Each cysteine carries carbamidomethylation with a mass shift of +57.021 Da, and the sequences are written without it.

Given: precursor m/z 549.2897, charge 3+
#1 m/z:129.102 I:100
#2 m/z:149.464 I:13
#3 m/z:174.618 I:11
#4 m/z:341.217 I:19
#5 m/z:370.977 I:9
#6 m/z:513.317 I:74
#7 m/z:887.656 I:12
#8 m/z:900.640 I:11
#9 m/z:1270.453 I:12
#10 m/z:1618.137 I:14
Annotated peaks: 513.32 (y5+)
First choice: KVVVYGEQDDPAVAR [0.60]
Observed mass: 1644.847 Da

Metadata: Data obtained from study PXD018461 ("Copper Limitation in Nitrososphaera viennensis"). Taxonomy: Nitrososphaera viennensis EN76. Sample conditions: strain: EN76; material: cells; treatment: copper limitation (TETA chelator); time: 13 days; extract: TRIzol protein extract. Digested with trypsin. What were the spectra measured on? Q Exactive Plus. Fragment peaks have been charge-reduced to 1+ wherever their charge could be determined.